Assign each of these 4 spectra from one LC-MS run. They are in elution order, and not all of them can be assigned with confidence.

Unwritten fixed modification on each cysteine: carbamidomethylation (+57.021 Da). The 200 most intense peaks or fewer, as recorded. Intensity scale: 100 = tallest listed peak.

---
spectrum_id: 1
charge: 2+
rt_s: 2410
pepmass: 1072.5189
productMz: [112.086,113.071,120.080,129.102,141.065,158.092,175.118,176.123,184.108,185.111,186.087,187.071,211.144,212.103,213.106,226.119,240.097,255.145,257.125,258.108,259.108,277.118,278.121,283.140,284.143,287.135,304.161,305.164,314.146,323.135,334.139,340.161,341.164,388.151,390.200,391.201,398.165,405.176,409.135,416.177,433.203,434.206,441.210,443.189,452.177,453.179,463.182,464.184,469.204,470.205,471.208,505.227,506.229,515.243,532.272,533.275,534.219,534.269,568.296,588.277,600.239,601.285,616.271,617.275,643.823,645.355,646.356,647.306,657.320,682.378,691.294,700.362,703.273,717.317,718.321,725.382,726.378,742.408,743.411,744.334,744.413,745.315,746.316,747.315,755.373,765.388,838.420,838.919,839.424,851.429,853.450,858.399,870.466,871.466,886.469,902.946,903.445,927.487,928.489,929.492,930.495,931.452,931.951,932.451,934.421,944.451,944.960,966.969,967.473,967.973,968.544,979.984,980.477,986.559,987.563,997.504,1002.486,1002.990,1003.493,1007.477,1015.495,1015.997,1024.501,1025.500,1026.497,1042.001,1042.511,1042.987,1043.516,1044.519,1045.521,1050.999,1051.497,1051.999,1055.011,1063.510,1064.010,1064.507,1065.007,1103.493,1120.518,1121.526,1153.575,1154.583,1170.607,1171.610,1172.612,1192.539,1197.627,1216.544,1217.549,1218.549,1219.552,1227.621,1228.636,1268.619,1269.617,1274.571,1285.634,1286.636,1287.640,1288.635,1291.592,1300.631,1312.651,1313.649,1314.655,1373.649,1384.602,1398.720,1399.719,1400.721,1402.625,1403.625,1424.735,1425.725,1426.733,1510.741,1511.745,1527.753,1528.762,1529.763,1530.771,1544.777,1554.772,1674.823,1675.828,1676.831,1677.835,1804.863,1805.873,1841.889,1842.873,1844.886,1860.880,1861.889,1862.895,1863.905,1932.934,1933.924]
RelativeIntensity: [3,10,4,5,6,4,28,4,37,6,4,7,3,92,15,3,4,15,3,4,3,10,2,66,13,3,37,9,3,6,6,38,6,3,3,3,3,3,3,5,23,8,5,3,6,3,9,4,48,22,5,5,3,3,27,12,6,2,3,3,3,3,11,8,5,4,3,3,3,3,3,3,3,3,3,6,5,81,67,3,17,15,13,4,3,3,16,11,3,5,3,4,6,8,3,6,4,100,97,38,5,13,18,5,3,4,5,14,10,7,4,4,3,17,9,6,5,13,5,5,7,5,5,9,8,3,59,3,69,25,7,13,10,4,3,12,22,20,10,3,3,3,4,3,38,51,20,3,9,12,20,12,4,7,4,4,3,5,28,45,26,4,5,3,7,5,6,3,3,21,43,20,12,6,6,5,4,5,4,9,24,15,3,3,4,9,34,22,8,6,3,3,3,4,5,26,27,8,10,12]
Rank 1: NAAGEFELDK(fo)NGQPIVEER
Match probability: 60%
Peak assignments: 175.118 is y1 +R, 304.161 is y2 +E, 433.203 is y3 +E, 532.272 is y4 +V, 645.355 is y5 +I, 742.408 is y6 +P, 870.466 is y7 +Q, 927.487 is y8 +G, 1197.627 is y10 +K(fo)N, 1312.651 is y11 +D, 1554.772 is y13 +EL, 851.429 is y14²⁺ +F, 944.451 is y16²⁺ +GE, 979.984 is y17²⁺ +A, 1015.495 is y18²⁺ +A, 186.087 is b2 +NA, 257.125 is b3 +A, 314.146 is b4 +G, 443.189 is b5 +E, 1103.493 is b10, 1217.549 is b11 +N, 1274.571 is b12 +G, 1402.625 is b13 +Q, 287.135 is y2-NH3, 416.177 is y3-NH3, 515.243 is y4-NH3, 725.382 is y6-NH3, 1024.501 is y9-NH3, 240.097 is b3-NH3, 1384.602 is b13-H2O, 158.092 is a2, 1063.510 is parent-H2O²⁺, 1064.010 is parent-NH3²⁺, 258.108 is int. AGE, 283.140 is int. GQP, 334.139 is int. GEF, 390.200 is int. FEL, 405.176 is int. AGEF, 463.182 is int. GEFE, 505.227 is int. FELD, 568.296 is int. PIVEE, 112.086 is immonium R-NH3, 120.080 is immonium F, 176.123 is y1+i, 284.143 is int. GQP+i, 305.164 is y2+i, 434.206 is y3+i, 464.184 is int. GEFE+i, 506.229 is int. FELD+i, 533.275 is y4+i, 646.356 is y5+i, 743.411 is y6+i, 744.413 is y6+2i, 928.489 is y8+i, 929.492 is y8+2i, 930.495 is y8+3i, 944.960 is y16²⁺+i, 1015.997 is y18²⁺+i, 1064.507 is parent-NH3²⁺+i, 1065.007 is parent-NH3²⁺+2i, 1218.549 is b11+i, 1219.552 is b11+2i, 1313.649 is y11+i, 1314.655 is y11+2i, 1403.625 is b13+i

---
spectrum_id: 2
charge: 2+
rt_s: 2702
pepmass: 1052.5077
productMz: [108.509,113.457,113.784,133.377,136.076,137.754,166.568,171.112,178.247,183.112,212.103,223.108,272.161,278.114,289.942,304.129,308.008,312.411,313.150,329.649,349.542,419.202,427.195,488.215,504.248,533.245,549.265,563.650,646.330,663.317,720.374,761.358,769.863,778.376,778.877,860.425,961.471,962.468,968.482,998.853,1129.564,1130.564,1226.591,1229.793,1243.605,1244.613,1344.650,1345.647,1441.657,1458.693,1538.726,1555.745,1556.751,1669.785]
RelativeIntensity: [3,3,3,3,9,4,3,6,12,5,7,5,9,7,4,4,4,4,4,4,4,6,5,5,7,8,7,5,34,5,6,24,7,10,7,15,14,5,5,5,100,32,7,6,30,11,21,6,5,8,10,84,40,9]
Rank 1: IGTYNPNTNPATVDLNFD(-h2o)R
Match probability: 85%
Modifications: dehydration on D18; Elemental formula: C92H138N26O31
Peak assignments: 419.202 is y3 +FD(-h2o)R, 533.245 is y4 +N, 761.358 is y6 +DL, 860.425 is y7 +V, 961.471 is y8 +T, 1129.564 is y10 +PA, 1243.605 is y11 +N, 1344.650 is y12 +T, 1555.745 is y14 +PN, 778.376 is y14²⁺, 1669.785 is y15 +N, 171.112 is b2 +IG, 272.161 is b3 +T, 549.265 is b5 +YN, 1458.693 is b14, 1538.726 is y14-NH3, 769.863 is y14-NH3²⁺, 1441.657 is b14-NH3, 212.103 is int. NP, 278.114 is int. YN, 313.150 is int. PNT, 427.195 is int. NPNT, 136.076 is immonium Y, 778.877 is y14²⁺+i, 962.468 is y8+i, 1130.564 is y10+i, 1244.613 is y11+i, 1345.647 is y12+i, 1556.751 is y14+i

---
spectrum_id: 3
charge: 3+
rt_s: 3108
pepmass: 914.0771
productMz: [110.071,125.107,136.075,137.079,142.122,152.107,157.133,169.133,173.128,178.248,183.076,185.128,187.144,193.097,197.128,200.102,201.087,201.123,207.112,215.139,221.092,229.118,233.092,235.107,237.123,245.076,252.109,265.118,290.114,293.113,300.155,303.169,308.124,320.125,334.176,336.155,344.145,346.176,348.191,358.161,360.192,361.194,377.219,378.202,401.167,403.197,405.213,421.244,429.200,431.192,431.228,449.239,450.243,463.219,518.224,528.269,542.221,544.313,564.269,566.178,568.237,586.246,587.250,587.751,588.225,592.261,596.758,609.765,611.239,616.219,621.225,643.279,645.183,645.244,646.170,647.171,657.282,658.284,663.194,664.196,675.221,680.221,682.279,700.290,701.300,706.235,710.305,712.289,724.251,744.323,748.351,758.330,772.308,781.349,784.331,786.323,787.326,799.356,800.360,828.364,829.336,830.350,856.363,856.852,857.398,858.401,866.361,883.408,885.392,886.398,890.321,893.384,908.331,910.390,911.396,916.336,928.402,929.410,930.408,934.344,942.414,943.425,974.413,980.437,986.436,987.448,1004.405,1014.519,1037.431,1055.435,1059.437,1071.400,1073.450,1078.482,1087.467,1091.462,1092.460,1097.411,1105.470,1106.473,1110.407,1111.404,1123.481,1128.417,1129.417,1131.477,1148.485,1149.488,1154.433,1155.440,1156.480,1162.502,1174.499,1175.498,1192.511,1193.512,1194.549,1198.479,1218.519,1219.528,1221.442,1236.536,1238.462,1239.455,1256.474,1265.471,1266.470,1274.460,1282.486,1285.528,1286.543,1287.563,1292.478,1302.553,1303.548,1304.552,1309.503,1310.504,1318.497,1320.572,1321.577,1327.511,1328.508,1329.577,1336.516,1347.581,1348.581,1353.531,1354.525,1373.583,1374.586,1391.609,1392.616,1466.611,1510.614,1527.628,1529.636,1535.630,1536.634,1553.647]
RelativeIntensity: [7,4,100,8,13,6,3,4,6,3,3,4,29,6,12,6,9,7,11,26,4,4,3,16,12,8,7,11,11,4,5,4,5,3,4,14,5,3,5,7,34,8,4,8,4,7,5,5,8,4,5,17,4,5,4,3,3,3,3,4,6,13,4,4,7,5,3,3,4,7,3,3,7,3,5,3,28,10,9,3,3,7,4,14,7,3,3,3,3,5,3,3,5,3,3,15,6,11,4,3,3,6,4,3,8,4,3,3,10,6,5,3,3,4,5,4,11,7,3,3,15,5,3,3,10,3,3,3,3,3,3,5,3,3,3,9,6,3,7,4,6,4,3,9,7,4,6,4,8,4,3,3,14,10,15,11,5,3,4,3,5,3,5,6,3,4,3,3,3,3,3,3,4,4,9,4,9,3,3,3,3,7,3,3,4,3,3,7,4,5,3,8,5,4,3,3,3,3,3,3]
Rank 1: LTYALDEVGYSIAQTYEVNHTEEA with an aluminium ion in place of three protons (+23.958 Da) (unlocalised)
Match probability: 90%
Peak assignments: 586.246 is y5, 700.290 is y6 +N, 799.356 is y7 +V, 928.402 is y8 +E, 1091.462 is y9 +Y, 1192.511 is y10 +T, 596.758 is y10²⁺, 1320.572 is y11 +Q, 1391.609 is y12 +A, 215.139 is b2 +LT, 378.202 is b3 +Y, 449.239 is b4 +A, 830.350 is b7 +LD(al)E, 986.436 is b9 +VG, 1236.536 is b11 +YS, 201.087 is y2-H2O, 568.237 is y5-H2O, 682.279 is y6-H2O, 781.349 is y7-H2O, 910.390 is y8-H2O, 1073.450 is y9-H2O, 1174.499 is y10-H2O, 1302.553 is y11-H2O, 1303.548 is y11-NH3, 197.128 is b2-H2O, 360.192 is b3-H2O, 431.228 is b4-H2O, 544.313 is b5-H2O, 1218.519 is b11-H2O, 187.144 is a2, 421.244 is a4, 157.133 is int. AL-CO, 173.128 is int. SI-CO, 185.128 is int. AL, 193.097 is int. GY-CO, 200.102 is int. AQ, 201.123 is int. SI, 207.112 is int. YA-CO, 221.092 is int. GY, 229.118 is int. EV, 235.107 is int. YA, 237.123 is int. TY-CO, 252.109 is int. NH, 265.118 is int. TY, 290.114 is int. GYS-H2O, 293.113 is int. YE, 308.124 is int. GYS, 336.155 is int. TYA, 348.191 is int. YAL, 110.071 is immonium H, 136.075 is immonium Y, 137.079 is immonium Y+i, 361.194 is b3-H2O+i, 450.243 is b4+i, 587.250 is y5+i, 701.300 is y6+i, 800.360 is y7+i, 929.410 is y8+i, 930.408 is y8+2i, 987.448 is b9+i, 1092.460 is y9+i, 1175.498 is y10-H2O+i, 1193.512 is y10+i, 1219.528 is b11-H2O+i, 1304.552 is y11-NH3+i, 1321.577 is y11+i, 1392.616 is y12+i

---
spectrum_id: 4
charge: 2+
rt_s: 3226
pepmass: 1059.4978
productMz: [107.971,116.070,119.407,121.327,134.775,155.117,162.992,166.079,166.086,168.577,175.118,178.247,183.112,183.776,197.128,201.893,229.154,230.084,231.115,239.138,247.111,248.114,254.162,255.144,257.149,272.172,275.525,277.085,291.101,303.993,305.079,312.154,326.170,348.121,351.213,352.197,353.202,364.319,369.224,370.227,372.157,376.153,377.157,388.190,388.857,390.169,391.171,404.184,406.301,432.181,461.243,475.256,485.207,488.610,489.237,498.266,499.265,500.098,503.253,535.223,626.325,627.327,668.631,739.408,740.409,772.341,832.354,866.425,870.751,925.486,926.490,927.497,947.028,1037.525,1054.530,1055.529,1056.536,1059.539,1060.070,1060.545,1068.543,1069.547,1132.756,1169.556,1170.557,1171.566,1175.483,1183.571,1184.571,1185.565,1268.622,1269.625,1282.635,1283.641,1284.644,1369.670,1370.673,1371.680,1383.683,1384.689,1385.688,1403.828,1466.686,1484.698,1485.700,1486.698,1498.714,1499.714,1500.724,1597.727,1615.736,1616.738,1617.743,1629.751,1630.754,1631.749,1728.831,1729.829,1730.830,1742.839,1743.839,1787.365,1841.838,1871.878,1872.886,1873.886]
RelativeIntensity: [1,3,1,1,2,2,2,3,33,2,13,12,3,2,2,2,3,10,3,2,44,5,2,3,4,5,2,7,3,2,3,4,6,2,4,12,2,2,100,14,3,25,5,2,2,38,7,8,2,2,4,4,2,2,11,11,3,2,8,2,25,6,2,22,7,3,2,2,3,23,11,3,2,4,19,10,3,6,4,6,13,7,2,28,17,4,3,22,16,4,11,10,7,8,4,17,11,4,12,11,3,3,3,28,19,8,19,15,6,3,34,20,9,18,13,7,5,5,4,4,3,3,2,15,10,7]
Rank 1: VM(ox)E(me)LMDTVDEWIQEPPR
Match probability: 90%
Modifications: oxidation on M2 and methylation on E3; Elemental formula: C92H144N22O31S2
Peak assignments: 175.118 is y1 +R, 272.172 is y2 +P, 369.224 is y3 +P, 498.266 is y4 +E, 626.325 is y5 +Q, 739.408 is y6 +I, 925.486 is y7 +W, 1054.530 is y8 +E, 1169.556 is y9 +D, 1268.622 is y10 +V, 1369.670 is y11 +T, 1484.698 is y12 +D, 1615.736 is y13 +M, 1728.831 is y14 +L, 1871.878 is y15 +E(me), 247.111 is b2 +VM(ox), 390.169 is b3 +E(me), 503.253 is b4 +L, 254.162 is y2-H2O, 255.144 is y2-NH3, 351.213 is y3-H2O, 352.197 is y3-NH3, 1466.686 is y12-H2O, 1597.727 is y13-H2O, 183.112 is b2-CH4SO, 326.170 is b3-CH4SO, 372.157 is b3-H2O, 832.354 is b7-H2O, 1175.483 is b10-H2O, 475.256 is a4, 229.154 is int. E(me)L-CO, 239.138 is int. E(me)L-H2O, 257.149 is int. E(me)L, 291.101 is int. M(ox)E(me), 348.121 is int. MDT, 388.190 is int. E(me)LM, 404.184 is int. M(ox)E(me)L, 535.223 is int. M(ox)E(me)LM, 248.114 is b2+i, 353.202 is y3-NH3+i, 370.227 is y3+i, 391.171 is b3+i, 499.265 is y4+i, 627.327 is y5+i, 740.409 is y6+i, 926.490 is y7+i, 927.497 is y7+2i, 1055.529 is y8+i, 1056.536 is y8+2i, 1170.557 is y9+i, 1171.566 is y9+2i, 1269.625 is y10+i, 1370.673 is y11+i, 1371.680 is y11+2i, 1485.700 is y12+i, 1486.698 is y12+2i, 1616.738 is y13+i, 1617.743 is y13+2i, 1729.829 is y14+i, 1730.830 is y14+2i, 1872.886 is y15+i, 1873.886 is y15+2i

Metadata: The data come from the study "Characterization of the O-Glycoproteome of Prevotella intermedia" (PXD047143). The sample originates from Prevotella intermedia ATCC 25611 = DSM 20706. The sample: strain: ATCC 25611. The digesting enzyme was trypsin. Acquisition was done on Orbitrap Fusion Lumos.